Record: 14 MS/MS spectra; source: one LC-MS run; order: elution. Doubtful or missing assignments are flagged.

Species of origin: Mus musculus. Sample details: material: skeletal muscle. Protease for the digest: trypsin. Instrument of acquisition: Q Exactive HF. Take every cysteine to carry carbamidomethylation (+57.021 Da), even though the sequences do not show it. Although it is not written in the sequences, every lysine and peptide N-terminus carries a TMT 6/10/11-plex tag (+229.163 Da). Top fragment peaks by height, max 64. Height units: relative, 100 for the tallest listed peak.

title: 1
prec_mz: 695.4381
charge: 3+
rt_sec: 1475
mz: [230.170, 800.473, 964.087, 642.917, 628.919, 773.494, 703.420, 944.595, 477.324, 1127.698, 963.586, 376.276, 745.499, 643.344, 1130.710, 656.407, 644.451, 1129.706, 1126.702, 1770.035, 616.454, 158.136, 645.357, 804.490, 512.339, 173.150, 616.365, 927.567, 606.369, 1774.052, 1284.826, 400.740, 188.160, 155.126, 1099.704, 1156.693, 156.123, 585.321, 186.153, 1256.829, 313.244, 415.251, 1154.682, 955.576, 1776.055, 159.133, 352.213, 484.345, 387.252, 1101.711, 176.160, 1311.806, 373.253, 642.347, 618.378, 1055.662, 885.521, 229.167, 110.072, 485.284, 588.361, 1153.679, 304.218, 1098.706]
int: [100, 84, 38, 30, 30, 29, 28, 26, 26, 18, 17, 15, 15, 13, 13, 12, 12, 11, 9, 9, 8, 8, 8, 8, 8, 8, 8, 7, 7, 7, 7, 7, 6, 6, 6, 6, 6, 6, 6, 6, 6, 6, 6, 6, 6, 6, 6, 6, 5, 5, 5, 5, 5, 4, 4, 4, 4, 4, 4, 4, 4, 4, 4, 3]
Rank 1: GKEPGKPPETK (confidence 0.99)
Labelled peaks:
- 230.17: tag ion
- 800.47: y5
- 642.92: b6(2+)
- 773.49: b3
- 703.42: y4
- 477.32: y2
- 376.28: y1
- 745.50: a3
- 656.41: y8(2+)
- 644.45: b2
- 616.45: a2
- 804.49: b9(2+)
- 512.34: int. PGK
- 927.57: b5
- 606.37: y3
- 1284.83: b6
- 400.74: y5(2+)
- 1256.83: a6
- 352.21: y4(2+)
- 387.25: b3(2+)
- 1311.81: y8
- 588.36: y3-18

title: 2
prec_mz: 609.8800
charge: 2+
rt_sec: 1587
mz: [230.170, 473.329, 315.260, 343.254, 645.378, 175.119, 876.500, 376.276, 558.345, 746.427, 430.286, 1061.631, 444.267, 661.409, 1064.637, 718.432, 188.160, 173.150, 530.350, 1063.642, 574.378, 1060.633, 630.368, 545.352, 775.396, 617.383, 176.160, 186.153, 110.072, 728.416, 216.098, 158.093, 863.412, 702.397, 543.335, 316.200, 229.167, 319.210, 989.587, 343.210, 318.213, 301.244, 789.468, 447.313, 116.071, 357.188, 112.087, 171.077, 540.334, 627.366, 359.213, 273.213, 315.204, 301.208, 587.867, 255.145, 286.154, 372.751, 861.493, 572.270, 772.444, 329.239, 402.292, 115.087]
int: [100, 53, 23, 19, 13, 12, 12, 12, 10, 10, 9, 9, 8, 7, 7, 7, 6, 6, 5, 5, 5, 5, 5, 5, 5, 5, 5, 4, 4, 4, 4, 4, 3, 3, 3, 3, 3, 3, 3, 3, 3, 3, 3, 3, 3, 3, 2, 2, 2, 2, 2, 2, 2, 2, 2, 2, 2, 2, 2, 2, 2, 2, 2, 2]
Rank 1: LTNSTPK (confidence 0.90)
Labelled peaks:
- 230.17: tag ion
- 473.33: y2
- 315.26: a1
- 343.25: b1
- 645.38: b4
- 876.50: y6
- 376.28: y1
- 558.35: b3
- 746.43: b5
- 661.41: y4
- 718.43: a5
- 530.35: a3
- 574.38: y3
- 617.38: a4
- 728.42: b5-18
- 540.33: b3-18
- 627.37: b4-18

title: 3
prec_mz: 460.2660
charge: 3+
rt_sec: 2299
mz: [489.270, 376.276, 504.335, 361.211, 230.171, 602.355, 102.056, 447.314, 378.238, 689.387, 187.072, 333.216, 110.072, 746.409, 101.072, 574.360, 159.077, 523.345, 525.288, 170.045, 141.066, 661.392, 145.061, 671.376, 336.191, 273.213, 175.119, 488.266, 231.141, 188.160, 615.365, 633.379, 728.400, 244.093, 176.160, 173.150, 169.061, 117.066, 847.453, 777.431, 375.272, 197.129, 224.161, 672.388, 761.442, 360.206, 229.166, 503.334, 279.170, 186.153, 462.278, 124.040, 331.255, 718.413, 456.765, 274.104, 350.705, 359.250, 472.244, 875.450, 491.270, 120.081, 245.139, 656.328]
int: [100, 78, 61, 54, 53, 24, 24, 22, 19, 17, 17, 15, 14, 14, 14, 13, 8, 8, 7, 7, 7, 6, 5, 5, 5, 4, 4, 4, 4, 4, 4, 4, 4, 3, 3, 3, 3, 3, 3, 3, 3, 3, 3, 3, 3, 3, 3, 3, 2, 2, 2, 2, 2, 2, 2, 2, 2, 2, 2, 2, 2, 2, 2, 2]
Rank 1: MQLSGEGAK (confidence 0.99)
Labelled peaks:
- 489.27: b2
- 376.28: y1
- 504.34: y3
- 361.21: b1
- 230.17: tag ion
- 602.36: b3
- 102.06: immonium E
- 447.31: y2
- 689.39: b4
- 187.07: int. GE
- 333.22: a1
- 746.41: b5
- 101.07: immonium Q
- 574.36: a3
- 159.08: int. GE-28
- 661.39: a4
- 145.06: int. SG
- 671.38: b4-18
- 615.37: y4-18
- 633.38: y4
- 728.40: b5-18
- 244.09: int. GEG
- 169.06: int. GE-18
- 117.07: int. SG-28
- 847.45: a6
- 777.43: y6
- 224.16: y2(2+)
- 672.39: y5-18
- 718.41: a5
- 274.10: int. SGE
- 359.25: y1-17
- 472.24: b2-17
- 875.45: b6

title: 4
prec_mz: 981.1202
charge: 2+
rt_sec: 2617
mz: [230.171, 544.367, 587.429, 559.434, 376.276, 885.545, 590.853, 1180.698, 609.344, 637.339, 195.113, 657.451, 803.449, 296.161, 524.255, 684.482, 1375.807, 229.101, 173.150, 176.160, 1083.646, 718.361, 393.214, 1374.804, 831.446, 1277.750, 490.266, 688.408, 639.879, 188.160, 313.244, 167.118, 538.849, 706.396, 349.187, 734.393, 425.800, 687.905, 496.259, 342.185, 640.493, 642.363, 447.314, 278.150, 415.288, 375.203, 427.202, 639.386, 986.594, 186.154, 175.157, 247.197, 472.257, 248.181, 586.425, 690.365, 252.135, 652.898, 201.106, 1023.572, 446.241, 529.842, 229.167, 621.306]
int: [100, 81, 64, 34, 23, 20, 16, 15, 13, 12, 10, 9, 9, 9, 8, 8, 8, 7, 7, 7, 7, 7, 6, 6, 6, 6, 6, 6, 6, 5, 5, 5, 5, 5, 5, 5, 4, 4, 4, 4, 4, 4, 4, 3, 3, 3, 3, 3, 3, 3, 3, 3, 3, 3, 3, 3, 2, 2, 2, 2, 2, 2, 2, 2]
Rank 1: KPPPPTPMIPAK (confidence 0.99)
Labelled peaks:
- 230.17: tag ion
- 544.37: y3
- 587.43: b1
- 559.43: a1
- 376.28: y1
- 885.55: y6
- 590.85: y9(2+)
- 1180.70: y9
- 637.34: int. PPTPMI
- 195.11: int. PP
- 657.45: y4
- 296.16: int. PPT
- 524.26: int. PPTPM
- 684.48: b2
- 1375.81: y11 M+1
- 229.10: int. PM
- 1083.65: y8
- 393.21: int. PPPT
- 1374.80: y11
- 1277.75: y10
- 490.27: int. PPPPT
- 688.41: y11(2+) M+1
- 167.12: int. PP-28
- 538.85: b6(2+)
- 687.91: y11(2+)
- 342.19: int. PMI
- 447.31: y2
- 278.15: int. PPT-18
- 427.20: int. PTPM
- 639.39: y10(2+)
- 986.59: y7
- 652.90: b8(2+)
- 201.11: int. PM-28
- 529.84: b6-18(2+)
- 621.31: int. PPPTPM

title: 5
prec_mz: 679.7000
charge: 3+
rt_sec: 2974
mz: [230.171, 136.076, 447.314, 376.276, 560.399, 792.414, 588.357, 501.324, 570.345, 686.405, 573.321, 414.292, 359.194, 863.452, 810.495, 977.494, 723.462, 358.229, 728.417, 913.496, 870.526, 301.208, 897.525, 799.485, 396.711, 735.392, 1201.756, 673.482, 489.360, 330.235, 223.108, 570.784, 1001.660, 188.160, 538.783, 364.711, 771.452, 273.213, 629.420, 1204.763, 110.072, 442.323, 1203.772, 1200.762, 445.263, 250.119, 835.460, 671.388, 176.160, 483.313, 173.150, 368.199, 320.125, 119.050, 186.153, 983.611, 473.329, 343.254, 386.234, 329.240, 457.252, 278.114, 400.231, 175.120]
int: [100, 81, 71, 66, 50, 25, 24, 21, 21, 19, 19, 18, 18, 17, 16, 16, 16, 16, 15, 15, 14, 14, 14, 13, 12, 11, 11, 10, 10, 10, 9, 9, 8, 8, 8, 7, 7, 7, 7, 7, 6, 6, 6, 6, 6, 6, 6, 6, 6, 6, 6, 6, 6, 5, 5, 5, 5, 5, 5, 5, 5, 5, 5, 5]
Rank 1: ALSSM(+15.99)GANYSSYLAK (confidence 0.99)
Labelled peaks:
- 230.17: tag ion
- 136.08: immonium Y
- 447.31: y2
- 376.28: y1
- 560.40: y3
- 792.41: b6
- 588.36: b4
- 501.32: b3
- 570.35: b4-18
- 414.29: b2
- 863.45: b7
- 810.50: y5
- 977.49: b8
- 723.46: y4
- 728.42: b6-64
- 913.50: b8-64
- 301.21: b1
- 897.53: y6
- 735.39: b5
- 273.21: a1
- 250.12: int. NY-28
- 835.46: a7
- 483.31: b3-18
- 473.33: a3
- 278.11: int. NY

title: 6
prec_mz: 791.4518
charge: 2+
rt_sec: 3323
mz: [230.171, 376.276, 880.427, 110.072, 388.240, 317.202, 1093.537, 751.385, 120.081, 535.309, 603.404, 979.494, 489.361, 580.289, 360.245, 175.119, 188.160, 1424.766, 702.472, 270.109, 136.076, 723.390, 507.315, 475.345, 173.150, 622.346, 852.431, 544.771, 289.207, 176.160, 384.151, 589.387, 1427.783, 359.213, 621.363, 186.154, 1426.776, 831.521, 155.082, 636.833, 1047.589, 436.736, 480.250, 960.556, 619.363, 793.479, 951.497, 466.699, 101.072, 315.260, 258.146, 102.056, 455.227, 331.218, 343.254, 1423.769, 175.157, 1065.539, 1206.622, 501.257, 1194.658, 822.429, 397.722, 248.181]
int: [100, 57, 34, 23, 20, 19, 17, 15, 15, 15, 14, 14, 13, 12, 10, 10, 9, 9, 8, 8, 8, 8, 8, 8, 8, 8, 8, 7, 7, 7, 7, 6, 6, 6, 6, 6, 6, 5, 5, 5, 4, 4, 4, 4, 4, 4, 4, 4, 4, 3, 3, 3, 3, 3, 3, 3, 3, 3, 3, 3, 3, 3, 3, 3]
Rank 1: SAFSEEVNIK (confidence 0.99)
Labelled peaks:
- 230.17: tag ion
- 376.28: y1
- 880.43: b6
- 388.24: b2
- 317.20: b1
- 1093.54: b8
- 751.39: b5
- 120.08: immonium F
- 535.31: b3
- 603.40: y3
- 979.49: b7
- 489.36: y2
- 360.25: a2
- 702.47: y4
- 723.39: a5
- 507.32: a3
- 622.35: b4
- 852.43: a6
- 289.21: a1
- 831.52: y5
- 1047.59: y7
- 960.56: y6
- 951.50: a7
- 102.06: immonium E
- 1065.54: a8
- 1206.62: b9
- 1194.66: y8

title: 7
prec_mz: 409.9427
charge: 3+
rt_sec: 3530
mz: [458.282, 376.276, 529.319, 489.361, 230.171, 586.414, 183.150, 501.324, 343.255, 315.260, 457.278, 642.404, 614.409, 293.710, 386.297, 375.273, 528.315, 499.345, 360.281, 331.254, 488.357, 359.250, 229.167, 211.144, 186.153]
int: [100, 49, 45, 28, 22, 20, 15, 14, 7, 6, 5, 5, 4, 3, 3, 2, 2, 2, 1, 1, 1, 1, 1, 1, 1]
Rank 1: IDAIPIK (confidence 0.50); LDAIPIK (confidence 0.50)
I/L variants: identical fragment masses.
Labelled peaks (best match):
- 458.28: b2
- 376.28: y1
- 529.32: b3
- 489.36: y2
- 230.17: tag ion
- 586.41: y3
- 183.15: int. IP-28
- 501.32: a3
- 343.26: b1
- 315.26: a1
- 642.40: b4
- 614.41: prec(2+)
- 293.71: y3(2+)
- 359.25: y1-17
- 211.14: int. IP

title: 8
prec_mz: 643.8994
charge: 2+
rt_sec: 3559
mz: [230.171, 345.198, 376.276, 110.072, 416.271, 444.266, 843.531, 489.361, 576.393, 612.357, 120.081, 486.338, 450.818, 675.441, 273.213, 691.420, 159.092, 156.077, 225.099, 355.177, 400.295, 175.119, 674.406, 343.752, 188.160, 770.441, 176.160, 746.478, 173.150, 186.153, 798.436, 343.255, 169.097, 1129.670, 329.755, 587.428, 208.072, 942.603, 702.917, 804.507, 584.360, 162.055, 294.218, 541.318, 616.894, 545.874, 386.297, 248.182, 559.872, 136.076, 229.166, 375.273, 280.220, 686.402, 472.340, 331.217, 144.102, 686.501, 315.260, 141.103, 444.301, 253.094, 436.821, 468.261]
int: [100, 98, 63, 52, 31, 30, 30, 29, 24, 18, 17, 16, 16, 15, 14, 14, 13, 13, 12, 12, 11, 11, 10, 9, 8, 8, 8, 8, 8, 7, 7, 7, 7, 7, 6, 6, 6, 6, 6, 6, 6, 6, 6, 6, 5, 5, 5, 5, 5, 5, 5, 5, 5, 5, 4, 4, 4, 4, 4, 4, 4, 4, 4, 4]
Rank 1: DVPAWLK (confidence 0.99)
Labelled peaks:
- 230.17: tag ion
- 345.20: b1
- 376.28: y1
- 416.27: a2
- 444.27: b2
- 843.53: y5
- 489.36: y2
- 612.36: b4
- 675.44: y3
- 159.09: immonium W
- 355.18: int. PAW
- 770.44: a5
- 746.48: y4
- 798.44: b5
- 169.10: int. PA
- 942.60: y6
- 584.36: a4
- 541.32: b3
- 141.10: int. PA-28
- 468.26: int. PAWL

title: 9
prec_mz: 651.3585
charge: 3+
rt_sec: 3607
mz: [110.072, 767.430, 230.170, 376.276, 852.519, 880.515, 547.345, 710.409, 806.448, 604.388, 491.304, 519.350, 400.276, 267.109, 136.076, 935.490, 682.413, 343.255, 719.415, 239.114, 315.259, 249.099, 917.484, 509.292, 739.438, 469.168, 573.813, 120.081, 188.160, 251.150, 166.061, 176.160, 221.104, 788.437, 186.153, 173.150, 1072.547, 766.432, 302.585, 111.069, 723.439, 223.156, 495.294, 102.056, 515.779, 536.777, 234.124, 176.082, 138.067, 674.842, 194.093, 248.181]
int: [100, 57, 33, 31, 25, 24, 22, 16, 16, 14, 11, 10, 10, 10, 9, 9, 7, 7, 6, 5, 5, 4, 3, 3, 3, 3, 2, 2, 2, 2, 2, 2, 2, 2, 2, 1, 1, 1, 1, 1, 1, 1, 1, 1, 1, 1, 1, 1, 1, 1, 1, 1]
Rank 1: LGFYGLHESDLDK (confidence 0.99)
Labelled peaks:
- 110.07: immonium H
- 767.43: b5
- 230.17: tag ion
- 376.28: y1
- 852.52: a6
- 880.52: b6
- 547.35: b3
- 710.41: b4
- 806.45: y5
- 604.39: y3
- 491.30: y2
- 519.35: a3
- 400.28: b2
- 267.11: int. HE
- 136.08: immonium Y
- 935.49: y6
- 682.41: a4
- 343.26: b1
- 719.42: y4
- 239.11: int. HE-28
- 315.26: a1
- 249.10: int. HE-18
- 917.48: y6-18
- 509.29: b7(2+)
- 739.44: a5
- 469.17: int. HESD
- 573.81: b8(2+)
- 120.08: immonium F
- 251.15: int. LH
- 788.44: y5-18
- 1072.55: y7
- 223.16: int. LH-28
- 102.06: immonium E
- 536.78: y7(2+)
- 674.84: b10(2+)

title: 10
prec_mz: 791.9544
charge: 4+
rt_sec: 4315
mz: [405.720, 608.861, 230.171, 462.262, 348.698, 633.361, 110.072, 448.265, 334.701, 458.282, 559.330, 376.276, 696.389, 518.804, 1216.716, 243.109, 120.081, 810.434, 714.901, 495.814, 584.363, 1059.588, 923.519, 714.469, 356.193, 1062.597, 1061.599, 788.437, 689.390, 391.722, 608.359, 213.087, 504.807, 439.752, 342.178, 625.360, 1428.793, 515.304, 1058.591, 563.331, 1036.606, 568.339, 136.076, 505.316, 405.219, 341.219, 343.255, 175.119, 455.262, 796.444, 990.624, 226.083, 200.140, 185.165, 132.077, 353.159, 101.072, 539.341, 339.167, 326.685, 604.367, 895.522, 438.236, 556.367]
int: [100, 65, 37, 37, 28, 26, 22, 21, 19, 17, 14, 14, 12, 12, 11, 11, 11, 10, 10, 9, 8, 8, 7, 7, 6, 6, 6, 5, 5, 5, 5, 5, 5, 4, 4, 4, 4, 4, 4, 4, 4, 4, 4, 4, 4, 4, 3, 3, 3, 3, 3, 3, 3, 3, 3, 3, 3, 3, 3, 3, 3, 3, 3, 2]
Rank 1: IDTHNIIVNQLVFPDPEKPCK (confidence 0.99)
Labelled peaks:
- 405.72: b5(2+)
- 608.86: y6(2+)
- 230.17: tag ion
- 462.26: b6(2+)
- 348.70: b4(2+)
- 633.36: y3
- 110.07: immonium H
- 458.28: b2
- 559.33: b3
- 376.28: y1
- 696.39: b4
- 518.80: b7(2+)
- 1216.72: y6
- 243.11: int. NQ
- 120.08: immonium F
- 810.43: b5
- 714.90: y8(2+)
- 495.81: y4(2+)
- 584.36: int. PEK
- 923.52: b6
- 356.19: int. NQL
- 788.44: y9(2+)
- 689.39: b10(2+)
- 213.09: int. PD
- 342.18: int. VNQ
- 625.36: b9(2+)
- 1428.79: y8
- 1036.61: b7
- 568.34: b8(2+)
- 341.22: int. NII
- 343.26: b1
- 455.26: int. IVNQ
- 796.44: int. PDPEK
- 990.62: y4
- 353.16: int. THN
- 101.07: immonium Q
- 895.52: a6

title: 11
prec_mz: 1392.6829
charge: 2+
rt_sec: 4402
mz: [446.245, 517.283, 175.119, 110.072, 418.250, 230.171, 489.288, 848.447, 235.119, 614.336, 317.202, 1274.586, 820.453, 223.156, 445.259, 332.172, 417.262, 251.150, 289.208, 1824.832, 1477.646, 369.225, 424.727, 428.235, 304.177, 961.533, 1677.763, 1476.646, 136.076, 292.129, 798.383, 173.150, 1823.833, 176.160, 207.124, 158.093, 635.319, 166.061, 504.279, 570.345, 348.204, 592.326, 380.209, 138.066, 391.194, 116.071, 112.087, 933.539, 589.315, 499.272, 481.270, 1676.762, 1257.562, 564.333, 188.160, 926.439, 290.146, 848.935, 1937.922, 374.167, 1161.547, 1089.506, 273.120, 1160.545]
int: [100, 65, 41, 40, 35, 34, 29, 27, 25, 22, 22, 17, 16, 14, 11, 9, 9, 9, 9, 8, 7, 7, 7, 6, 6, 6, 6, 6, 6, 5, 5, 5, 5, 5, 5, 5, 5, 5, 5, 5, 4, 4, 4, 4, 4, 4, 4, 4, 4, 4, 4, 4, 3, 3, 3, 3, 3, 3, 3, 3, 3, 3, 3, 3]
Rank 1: SEAPPHIFSISDNAYQYMLTDR (confidence 0.99)
Labelled peaks:
- 446.25: b2
- 517.28: b3
- 175.12: y1
- 110.07: immonium H
- 418.25: a2
- 230.17: tag ion
- 489.29: a3
- 848.45: b6
- 235.12: int. PH
- 614.34: b4
- 317.20: b1
- 1274.59: y10
- 820.45: a6
- 223.16: int. HI-28
- 445.26: int. PPHI
- 332.17: int. PPH
- 251.15: int. HI
- 289.21: a1
- 1824.83: y15 M+1
- 1477.65: y12 M+1
- 428.24: b2-18
- 961.53: b7
- 1677.76: y14 M+1
- 1476.65: y12
- 136.08: immonium Y
- 292.13: int. YQ
- 798.38: y6
- 1823.83: y15
- 207.12: int. PH-28
- 158.09: y1-17
- 635.32: y5
- 504.28: y4
- 348.20: int. PHI
- 592.33: int. PPHIF
- 391.19: y3
- 112.09: immonium R-17
- 933.54: a7
- 499.27: b3-18
- 1676.76: y14
- 1257.56: y10-17
- 926.44: y7
- 290.15: y2
- 374.17: y3-17
- 1161.55: y20-17(2+)
- 1089.51: y8
- 273.12: y2-17
- 1160.55: y9

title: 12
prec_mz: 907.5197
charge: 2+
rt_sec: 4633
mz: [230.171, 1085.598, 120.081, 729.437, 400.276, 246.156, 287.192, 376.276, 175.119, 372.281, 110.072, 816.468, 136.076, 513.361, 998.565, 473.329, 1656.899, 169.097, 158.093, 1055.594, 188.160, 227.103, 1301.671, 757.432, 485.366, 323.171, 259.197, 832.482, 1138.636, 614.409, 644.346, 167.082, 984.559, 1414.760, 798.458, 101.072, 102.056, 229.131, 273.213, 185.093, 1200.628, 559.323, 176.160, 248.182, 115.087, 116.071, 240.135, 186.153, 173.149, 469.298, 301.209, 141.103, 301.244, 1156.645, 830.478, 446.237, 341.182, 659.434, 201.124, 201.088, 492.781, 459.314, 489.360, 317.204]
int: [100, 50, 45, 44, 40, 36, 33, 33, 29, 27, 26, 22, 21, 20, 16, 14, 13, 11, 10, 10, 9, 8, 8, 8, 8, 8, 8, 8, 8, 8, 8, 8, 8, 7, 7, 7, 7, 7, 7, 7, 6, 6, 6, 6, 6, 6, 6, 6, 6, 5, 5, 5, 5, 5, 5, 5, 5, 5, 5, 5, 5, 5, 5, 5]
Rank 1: GLLTDSPAATVLAEAR (confidence 0.99)
Labelled peaks:
- 230.17: tag ion
- 1085.60: y11
- 729.44: b5
- 400.28: b2
- 246.16: y2
- 287.19: b1
- 175.12: y1
- 372.28: a2
- 816.47: b6
- 513.36: b3
- 998.57: y10
- 169.10: int. PA
- 158.09: y1-17
- 1055.59: b9
- 1301.67: y13
- 485.37: a3
- 259.20: a1
- 1138.64: b10-18
- 614.41: b4
- 167.08: int. SP-18
- 984.56: b8
- 1414.76: y14
- 798.46: b6-18
- 102.06: immonium E
- 229.13: y2-17
- 185.09: int. SP
- 1200.63: y12
- 559.32: y5
- 240.14: int. PAA
- 141.10: int. PA-28
- 1156.65: b10
- 830.48: y8
- 446.24: y4
- 341.18: int. PAAT
- 201.12: int. TV
- 201.09: int. AE

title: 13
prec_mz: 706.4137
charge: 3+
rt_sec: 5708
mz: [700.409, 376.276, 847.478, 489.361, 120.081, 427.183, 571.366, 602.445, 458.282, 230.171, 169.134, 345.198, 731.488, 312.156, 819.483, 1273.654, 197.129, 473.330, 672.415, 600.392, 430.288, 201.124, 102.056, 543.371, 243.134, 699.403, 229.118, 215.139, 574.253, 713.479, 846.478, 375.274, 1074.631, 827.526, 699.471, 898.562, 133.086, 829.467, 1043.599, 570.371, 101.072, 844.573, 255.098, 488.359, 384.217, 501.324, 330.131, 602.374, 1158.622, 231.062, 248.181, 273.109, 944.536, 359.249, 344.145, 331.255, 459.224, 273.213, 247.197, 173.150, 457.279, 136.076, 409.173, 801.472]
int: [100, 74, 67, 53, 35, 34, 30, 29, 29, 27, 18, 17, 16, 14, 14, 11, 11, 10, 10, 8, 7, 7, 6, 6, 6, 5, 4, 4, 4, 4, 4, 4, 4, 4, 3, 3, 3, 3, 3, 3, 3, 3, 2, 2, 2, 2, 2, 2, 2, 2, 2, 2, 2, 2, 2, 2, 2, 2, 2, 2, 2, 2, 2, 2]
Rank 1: DLIEFPVDDLELLK (confidence 0.99)
Labelled peaks:
- 700.41: b4
- 376.28: y1
- 847.48: b5
- 489.36: y2
- 120.08: immonium F
- 427.18: int. PVDD
- 571.37: b3
- 602.45: y3
- 458.28: b2
- 230.17: tag ion
- 169.13: int. PV-28
- 345.20: b1
- 731.49: y4
- 312.16: int. PVD
- 819.48: a5
- 1273.65: b9
- 197.13: int. PV
- 672.42: a4
- 430.29: a2
- 201.12: int. DL-28
- 102.06: immonium E
- 543.37: a3
- 243.13: int. IE
- 229.12: int. DL
- 215.14: int. IE-28
- 713.48: y4-18
- 1074.63: y7
- 829.47: b5-18
- 1043.60: b7
- 844.57: y5
- 330.13: int. VDD
- 1158.62: b8
- 231.06: int. DD
- 944.54: b6
- 359.25: y1-17
- 344.15: int. DDL
- 459.22: int. FPVD
Further peaks fit a co-eluting peptide: GLTVVQAFQELVEPK/3 at m/z 706.09, with y2 473.33, b3 501.32, b4 600.39, y3 602.37, b6 827.53, b7 898.56

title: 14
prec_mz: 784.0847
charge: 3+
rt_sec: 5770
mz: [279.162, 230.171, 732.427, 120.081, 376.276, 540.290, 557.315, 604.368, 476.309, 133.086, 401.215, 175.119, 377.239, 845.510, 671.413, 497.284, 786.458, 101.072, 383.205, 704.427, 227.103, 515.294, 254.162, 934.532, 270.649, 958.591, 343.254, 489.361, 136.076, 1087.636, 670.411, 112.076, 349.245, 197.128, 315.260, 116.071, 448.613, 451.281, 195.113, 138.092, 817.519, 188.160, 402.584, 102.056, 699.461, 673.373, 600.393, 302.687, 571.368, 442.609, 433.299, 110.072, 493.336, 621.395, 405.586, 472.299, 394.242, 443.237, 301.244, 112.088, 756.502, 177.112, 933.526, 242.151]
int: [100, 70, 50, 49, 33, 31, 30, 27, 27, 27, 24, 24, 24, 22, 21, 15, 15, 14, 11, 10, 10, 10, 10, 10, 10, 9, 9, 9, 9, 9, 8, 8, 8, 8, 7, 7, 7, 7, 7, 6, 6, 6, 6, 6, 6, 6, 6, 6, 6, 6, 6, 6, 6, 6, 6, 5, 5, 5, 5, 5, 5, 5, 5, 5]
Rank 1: FVQQLLELFDSEDPRER (confidence 0.99)
Labelled peaks:
- 279.16: y4(2+)
- 230.17: tag ion
- 732.43: b4
- 120.08: immonium F
- 540.29: y4-17
- 557.32: y4
- 604.37: b3
- 476.31: b2
- 175.12: y1
- 377.24: b1
- 845.51: b5
- 101.07: immonium Q
- 383.21: int. PRE
- 704.43: a4
- 254.16: int. PR
- 270.65: y4-17(2+)
- 958.59: b6
- 1087.64: b7
- 349.25: a1
- 817.52: a5
- 102.06: immonium E
- 443.24: y3-17
- 112.09: immonium R-17
- 242.15: int. QL